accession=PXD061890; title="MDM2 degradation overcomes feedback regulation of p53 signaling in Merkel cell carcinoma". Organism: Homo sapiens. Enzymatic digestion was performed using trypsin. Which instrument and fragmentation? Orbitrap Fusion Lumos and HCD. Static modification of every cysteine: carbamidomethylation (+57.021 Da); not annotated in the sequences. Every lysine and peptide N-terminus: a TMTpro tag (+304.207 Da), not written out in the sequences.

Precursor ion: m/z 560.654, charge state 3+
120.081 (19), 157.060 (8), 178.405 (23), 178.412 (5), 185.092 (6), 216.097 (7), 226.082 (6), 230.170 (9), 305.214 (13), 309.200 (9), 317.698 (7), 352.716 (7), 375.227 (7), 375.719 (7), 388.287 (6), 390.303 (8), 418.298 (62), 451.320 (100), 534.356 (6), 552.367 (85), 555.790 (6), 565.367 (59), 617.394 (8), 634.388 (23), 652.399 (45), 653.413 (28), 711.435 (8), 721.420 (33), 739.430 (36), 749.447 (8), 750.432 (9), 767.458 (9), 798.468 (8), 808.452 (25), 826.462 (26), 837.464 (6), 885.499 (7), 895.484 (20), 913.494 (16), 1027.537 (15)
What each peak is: {"451.320": "y_1", "552.367": "y_2", "653.413": "y_3", "767.458": "y_4", "418.298": "b_1", "565.367": "b_2", "652.399": "b_3", "739.430": "b_4", "826.462": "b_5", "913.494": "b_6", "1027.537": "b_7", "534.356": "y_2-H2O", "749.447": "y_4-H2O", "750.432": "y_4-NH3", "375.227": "y_4-H2O(2+)", "375.719": "y_4-NH3(2+)", "837.464": "y_5-NH3", "634.388": "b_3-H2O", "721.420": "b_4-H2O", "808.452": "b_5-H2O", "895.484": "b_6-H2O", "390.303": "a_1", "711.435": "a_4", "798.468": "a_5", "885.499": "a_6", "216.097": "int(NT)", "120.081": "imm F", "305.214": "whole tag"}
Peptide call: LFSSSSNTTK (99%)
Calculated mass: 1678.9387 Da; Matched intensity: 87%; Residues whose order the peaks leave open: none